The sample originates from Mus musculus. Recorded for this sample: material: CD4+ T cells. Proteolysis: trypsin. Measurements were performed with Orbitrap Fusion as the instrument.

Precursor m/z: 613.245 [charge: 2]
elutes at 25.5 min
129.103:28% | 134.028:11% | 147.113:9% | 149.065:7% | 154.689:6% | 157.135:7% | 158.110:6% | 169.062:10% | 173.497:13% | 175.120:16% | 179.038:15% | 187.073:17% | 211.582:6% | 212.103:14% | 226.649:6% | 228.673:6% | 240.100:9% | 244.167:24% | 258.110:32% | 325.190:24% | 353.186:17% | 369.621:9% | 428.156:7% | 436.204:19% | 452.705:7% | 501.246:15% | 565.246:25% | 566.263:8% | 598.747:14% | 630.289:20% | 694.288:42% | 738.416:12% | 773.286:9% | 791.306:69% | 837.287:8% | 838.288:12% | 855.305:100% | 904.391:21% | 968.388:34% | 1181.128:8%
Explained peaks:
mz,ion
175.12,y1 +R
436.20,y3 +NM[+15.9949]
565.25,y4 +E
694.29,y5 +E
855.31,y6 +C[+58.0055]
428.16,y6^2
968.39,y7 +L
187.07,b2 +EG
258.11,b3 +A
501.25,y4-CH4SO
630.29,y5-CH4SO
791.31,y6-CH4SO
837.29,y6-H2O
838.29,y6-NH3
904.39,y7-CH4SO
169.06,b2-H2O
240.10,b3-H2O
353.19,b4-H2O
Potential peptides: {"EGALC[+58.0055]EENM[+15.9949]R": "almost certain, 99%"}
Elemental formula: C46H76N14O21S2
Calculated monoisotopic mass: 1224.4751 Da
Share of listed intensity explained: 66%
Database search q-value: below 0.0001
Protein's organism: Mus musculus